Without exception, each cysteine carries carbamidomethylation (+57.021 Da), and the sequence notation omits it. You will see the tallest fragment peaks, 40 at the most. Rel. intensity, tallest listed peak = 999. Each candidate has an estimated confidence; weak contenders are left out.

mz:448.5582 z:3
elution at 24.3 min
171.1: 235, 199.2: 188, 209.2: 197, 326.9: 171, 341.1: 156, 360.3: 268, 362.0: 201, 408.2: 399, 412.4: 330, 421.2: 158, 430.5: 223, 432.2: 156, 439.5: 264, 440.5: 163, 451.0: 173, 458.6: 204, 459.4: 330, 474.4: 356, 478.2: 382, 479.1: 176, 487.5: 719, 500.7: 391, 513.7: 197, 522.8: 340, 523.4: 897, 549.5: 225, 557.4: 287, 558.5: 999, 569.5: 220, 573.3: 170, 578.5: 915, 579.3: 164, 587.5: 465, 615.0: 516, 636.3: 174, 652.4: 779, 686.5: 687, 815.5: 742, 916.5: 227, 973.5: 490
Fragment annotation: 360.3 y3, 523.4 y4, 652.4 y5, 326.9 y5^2, 815.5 y6, 408.2 y6^2, 916.5 y7, 458.6 y7^2, 973.5 y8, 487.5 y8^2, 522.8 y9^2, 587.5 y10^2, 171.1 b2
Best match: GIEAGTYEYKGR
How sure: high, 99%
Mods: none | Elemental formula: C59H90N16O20 | Precursor error: +0.8 ppm | Explained intensity: 41% | Backbone bonds with an ion: 8 of 11 | Precursor neutral mass: 1342.653 Da | Stretches of unproven order: G1-I2, K10-R12

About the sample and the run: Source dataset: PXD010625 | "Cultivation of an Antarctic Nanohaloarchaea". Recorded for this sample: run type: fraction series; organism: Candidatus Nanohaloarchaeum antarcticus with Halorubrum lacusprofundi (enrichment co-culture); material: cells (whole cell protein extract); extract: SDS-PAGE gel slice, in-gel trypsin digest; fraction: gel slice 52-95 kDa. Proteins were cut into peptides with trypsin. The mass spectrometer was Orbitrap Fusion Lumos. Fragment masses are of low resolution, good to about 0.5 m/z.